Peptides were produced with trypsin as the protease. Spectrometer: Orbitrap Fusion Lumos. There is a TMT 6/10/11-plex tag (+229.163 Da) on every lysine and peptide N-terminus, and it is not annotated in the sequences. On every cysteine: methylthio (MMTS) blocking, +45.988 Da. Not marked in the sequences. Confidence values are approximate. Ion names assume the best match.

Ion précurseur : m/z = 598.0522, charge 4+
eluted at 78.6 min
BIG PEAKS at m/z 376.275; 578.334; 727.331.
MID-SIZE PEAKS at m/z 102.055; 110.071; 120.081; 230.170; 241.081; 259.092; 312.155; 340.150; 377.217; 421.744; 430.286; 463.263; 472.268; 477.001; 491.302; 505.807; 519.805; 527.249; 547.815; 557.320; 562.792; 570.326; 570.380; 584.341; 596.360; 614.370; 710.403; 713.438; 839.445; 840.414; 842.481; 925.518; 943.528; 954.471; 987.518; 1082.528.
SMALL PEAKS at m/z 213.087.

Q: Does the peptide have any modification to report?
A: Modifications to report: none.

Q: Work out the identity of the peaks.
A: y1 at 376.275, y2 at 491.302, y3 at 578.334, y4 at 727.331, y5 at 840.414, b2 at 430.286, b4 at 614.370, b5 at 713.438, b6 at 842.481, b7 at 943.528, b4-H2O at 596.360, b7-H2O at 925.518, imm(E) at 102.055, cleaved tag at 230.170

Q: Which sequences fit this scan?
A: SLPSVETLGCTSVICSDK (0.99)

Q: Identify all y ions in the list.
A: y1, y2, y3, y4 and y5.

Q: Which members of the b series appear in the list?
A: b2, b4, b5, b6 and b7.